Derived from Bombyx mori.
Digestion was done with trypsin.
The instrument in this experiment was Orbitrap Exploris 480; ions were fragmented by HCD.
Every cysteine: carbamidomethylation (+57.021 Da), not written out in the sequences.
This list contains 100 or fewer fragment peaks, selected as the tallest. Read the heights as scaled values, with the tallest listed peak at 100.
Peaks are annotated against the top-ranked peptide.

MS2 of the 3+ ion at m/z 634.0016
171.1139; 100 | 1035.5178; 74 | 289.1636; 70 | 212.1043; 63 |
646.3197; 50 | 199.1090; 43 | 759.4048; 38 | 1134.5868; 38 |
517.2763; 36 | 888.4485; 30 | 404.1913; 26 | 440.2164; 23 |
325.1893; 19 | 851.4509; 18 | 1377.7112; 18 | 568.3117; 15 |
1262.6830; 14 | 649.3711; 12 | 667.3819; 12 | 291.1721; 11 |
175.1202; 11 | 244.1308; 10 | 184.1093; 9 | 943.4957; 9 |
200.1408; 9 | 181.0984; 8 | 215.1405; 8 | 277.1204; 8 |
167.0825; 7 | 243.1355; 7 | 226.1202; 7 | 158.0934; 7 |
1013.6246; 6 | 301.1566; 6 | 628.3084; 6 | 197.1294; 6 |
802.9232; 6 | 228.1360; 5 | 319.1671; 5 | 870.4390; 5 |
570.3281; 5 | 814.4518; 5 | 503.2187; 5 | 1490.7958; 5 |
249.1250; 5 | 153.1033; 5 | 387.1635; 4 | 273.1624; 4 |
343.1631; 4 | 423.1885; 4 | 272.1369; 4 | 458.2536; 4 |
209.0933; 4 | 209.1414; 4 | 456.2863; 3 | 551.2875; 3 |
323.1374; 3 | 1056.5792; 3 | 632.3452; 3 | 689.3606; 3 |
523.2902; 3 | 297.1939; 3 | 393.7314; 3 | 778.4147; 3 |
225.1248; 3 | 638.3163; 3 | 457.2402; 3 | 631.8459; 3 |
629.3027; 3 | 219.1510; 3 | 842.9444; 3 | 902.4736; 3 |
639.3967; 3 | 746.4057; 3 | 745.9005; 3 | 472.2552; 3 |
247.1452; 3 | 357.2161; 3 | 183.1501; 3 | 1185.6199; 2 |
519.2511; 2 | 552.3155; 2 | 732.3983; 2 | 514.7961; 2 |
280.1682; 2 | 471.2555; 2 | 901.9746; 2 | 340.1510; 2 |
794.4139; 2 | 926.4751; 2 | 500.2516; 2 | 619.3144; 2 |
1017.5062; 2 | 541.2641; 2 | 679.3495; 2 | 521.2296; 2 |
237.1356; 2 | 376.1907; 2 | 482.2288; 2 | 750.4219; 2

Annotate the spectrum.
  175.12 y1 +R
  289.16 y3 +GG
  404.19 y4 +D
  517.28 y5 +I
  646.32 y6 +E
  759.40 y7 +I
  888.45 y8 +E
  1035.52 y9 +F
  1134.59 y10 +V
  1262.68 y11 +K
  631.85 y11^2
  1377.71 y12 +D
  689.36 y12^2
  1490.80 y13 +I
  745.90 y13^2
  802.92 y14^2 +N
  851.45 y15^2 +P
  901.97 y16^2 +T
  199.11 b2 +PT
  523.29 b5 +PNI
  638.32 b6 +D
  158.09 y1-NH3
  272.14 y3-NH3
  387.16 y4-NH3
  500.25 y5-NH3
  628.31 y6-H2O
  870.44 y8-H2O
  1017.51 y9-H2O
  794.41 y14-NH3^2
  842.94 y15-NH3^2
  181.10 b2-H2O
  171.11 a2
  184.11 int(PN-CO)
  200.14 int(NI-CO)
  212.10 int(PN)
  215.14 int(EI-CO)
  219.15 int(VF-CO)
  225.12 int(EI-H2O)
  228.14 int(NI)
  243.14 int(EI)
  244.13 int(DK)
  247.15 int(VF)
  249.13 int(FE-CO)
  277.12 int(FE)
  325.19 int(PNI)
  343.16 int(NID)
  357.22 int(IDK)
  376.19 int(VFE)
  440.22 int(PNID)
  456.29 int(IDKV)
  519.25 int(FEIE)
  568.31 int(PNIDK)
  667.38 int(PNIDKV)
  632.35 y11^2 isotope
  746.41 y13^2 isotope
  902.47 y16^2 isotope

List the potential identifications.
PTPNIDKVFEIEIDGGR
Probability correct: 99%
Competing matches: n/a